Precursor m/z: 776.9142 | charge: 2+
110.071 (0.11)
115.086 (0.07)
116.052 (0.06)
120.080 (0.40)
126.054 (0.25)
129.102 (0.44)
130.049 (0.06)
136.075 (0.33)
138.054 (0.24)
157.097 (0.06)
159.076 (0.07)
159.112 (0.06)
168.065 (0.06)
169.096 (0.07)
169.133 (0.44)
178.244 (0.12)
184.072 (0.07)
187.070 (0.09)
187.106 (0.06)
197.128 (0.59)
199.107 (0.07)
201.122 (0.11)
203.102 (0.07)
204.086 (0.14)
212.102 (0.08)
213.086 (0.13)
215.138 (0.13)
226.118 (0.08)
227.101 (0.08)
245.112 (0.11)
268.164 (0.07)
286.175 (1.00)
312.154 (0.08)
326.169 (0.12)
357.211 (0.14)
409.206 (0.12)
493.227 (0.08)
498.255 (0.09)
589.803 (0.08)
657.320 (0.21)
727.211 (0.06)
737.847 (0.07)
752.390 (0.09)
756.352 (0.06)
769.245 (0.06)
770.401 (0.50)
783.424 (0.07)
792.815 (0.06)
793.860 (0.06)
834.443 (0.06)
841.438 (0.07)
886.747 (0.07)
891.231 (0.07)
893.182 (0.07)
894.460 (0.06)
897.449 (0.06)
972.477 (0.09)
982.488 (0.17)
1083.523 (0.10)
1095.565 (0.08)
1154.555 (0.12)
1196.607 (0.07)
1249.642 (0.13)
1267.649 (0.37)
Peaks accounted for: 159.076 is a2; 187.070 is b2; 268.164 is y3-H2O; 286.175 is y3; 326.169 is int IPD; 357.211 is y4; 498.255 is int PDLTA; 589.803 is b12-H2O^2; 657.320 is b7; 752.390 is b8-H2O; 770.401 is b8; 783.424 is y8; 982.488 is b10; 1095.565 is b11; 1196.607 is b12; 1249.642 is b13-H2O; 1267.649 is b13
Interpretation: GEVDGKAIPDLTAPVA (prob. 0.90)
Elemental formula: C68H113N17O24; Theoretical neutral mass: 1551.8144 Da; Protein match: Vinculin (VCL, P18206); Taxon: Homo sapiens; Measured neutral mass: 1551.814 Da; Stretches of unproven order: G1-E2, V3-A7, P9-D10, P14-A16

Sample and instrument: Organism(s): Homo sapiens. Data were acquired on peptides that had not been treated with a protease. These are HCD spectra acquired on LTQ Orbitrap.